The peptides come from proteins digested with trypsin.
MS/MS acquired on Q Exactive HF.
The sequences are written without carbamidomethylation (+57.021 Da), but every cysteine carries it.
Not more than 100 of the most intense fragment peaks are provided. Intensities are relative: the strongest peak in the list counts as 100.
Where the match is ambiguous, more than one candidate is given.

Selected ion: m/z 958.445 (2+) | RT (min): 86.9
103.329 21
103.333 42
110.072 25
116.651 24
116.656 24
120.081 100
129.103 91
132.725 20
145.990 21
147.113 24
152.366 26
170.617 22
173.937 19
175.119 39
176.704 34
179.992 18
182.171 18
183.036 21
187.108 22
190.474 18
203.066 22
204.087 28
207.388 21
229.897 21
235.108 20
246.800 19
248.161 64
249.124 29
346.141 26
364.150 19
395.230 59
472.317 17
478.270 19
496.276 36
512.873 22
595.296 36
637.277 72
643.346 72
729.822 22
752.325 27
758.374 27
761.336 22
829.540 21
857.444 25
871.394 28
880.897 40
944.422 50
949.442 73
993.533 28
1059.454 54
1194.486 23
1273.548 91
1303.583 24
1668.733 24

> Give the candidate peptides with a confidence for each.
#1 RHSVDSFDDVDFTFTK (prob. 99%)

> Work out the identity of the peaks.
imm(H): 110.072
imm(F): 120.081
y1-H2O: 129.103
y1: 147.113
internal SV: 187.108
internal DS: 203.066
internal SF: 235.108
y2: 248.161
internal FT: 249.124
internal DFT-H2O: 346.141
internal DFT: 364.150
y3: 395.230
y4-H2O: 478.270
y4: 496.276
b5: 595.296
b11 2+: 637.277
y5: 643.346
b13-H2O 2+: 752.325
y6: 758.374
b13 2+: 761.336
y7: 857.444
y15-H2O 2+: 871.394
b8: 944.422
parent-H2O 2+: 949.442
b9: 1059.454
b11: 1273.548
y11-H2O: 1303.583
b14: 1668.733